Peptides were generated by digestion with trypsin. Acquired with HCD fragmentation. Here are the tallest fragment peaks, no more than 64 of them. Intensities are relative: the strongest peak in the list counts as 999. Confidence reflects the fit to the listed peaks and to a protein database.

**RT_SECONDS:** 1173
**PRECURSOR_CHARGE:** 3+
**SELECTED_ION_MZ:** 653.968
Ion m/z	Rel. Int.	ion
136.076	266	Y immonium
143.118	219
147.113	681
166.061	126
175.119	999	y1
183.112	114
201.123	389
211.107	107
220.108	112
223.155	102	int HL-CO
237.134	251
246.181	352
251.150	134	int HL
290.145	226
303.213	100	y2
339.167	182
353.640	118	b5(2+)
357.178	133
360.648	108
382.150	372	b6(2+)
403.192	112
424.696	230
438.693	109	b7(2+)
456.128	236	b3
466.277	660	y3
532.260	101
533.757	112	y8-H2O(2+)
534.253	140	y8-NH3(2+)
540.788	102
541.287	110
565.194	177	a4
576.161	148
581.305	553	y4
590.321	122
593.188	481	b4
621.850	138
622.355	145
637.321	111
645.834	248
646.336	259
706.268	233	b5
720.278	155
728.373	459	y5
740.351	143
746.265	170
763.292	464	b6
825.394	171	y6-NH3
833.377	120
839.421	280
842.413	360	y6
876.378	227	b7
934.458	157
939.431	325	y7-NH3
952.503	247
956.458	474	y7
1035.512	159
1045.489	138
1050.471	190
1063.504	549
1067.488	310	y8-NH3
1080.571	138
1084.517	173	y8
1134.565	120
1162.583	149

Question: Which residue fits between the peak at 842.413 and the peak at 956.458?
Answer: The gap is 114.045, which matches asparagine (N), residue mass 114.043.

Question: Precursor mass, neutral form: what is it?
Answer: M = (m/z − 1.00728) × 3 = 1958.882 Da.

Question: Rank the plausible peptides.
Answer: (carb)-DC(cam)HHLGIQNNFDYKR (confidence 99%)